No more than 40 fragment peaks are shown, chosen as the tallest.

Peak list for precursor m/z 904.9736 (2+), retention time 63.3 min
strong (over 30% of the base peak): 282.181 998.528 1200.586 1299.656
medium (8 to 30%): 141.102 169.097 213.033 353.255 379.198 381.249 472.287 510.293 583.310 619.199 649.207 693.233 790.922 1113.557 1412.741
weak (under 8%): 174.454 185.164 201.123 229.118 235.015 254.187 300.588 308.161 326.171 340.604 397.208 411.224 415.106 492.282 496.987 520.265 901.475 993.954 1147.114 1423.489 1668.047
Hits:
  EVPALVSDPATQEPLRS (0.99)
PTMs: none; Calculated mass: 1807.9316 Da; Precursor error: +0.6 ppm; Explained intensity: 80%; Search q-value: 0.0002; Source protein: Gas vesicle protein GvpG (THSYN_11795, A0A2K8U957); Species: Candidatus Thiodictyon; Measured neutral mass: 1807.933 Da; Residues the ladder does not order: E1-V2, A10-E13, P14-S17
Explained peaks: 141.10 is int PA-CO | 169.10 is int PA | 201.12 is a2 | 229.12 is b2 | 282.18 is int PAL | 308.16 is b3-H2O | 326.17 is b3 | 379.20 is b4-H2O | 381.25 is int VPAL | 397.21 is b4 | 472.29 is y4 | 492.28 is b5-H2O | 510.29 is b5 | 583.31 is int PALVSD | 790.92 is y15²⁺ | 901.48 is y8 | 998.53 is y9 | 1113.56 is y10 | 1200.59 is y11 | 1299.66 is y12 | 1412.74 is y13

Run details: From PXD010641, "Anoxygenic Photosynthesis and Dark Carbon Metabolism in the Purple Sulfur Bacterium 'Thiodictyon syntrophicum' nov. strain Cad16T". The sample was obtained from Candidatus Thiodictyon syntrophicum str. Cad16. Conditions of this sample: strain: Cad16T; genome: GCA_002813775.1; material: cells from in situ dialysis bag culture; medium: autotrophic Pfennig's medium II; setting: Lake Cadagno chemocline, in situ. Enzyme used for proteolysis: trypsin. Instrument = Q Exactive; fragmentation = HCD.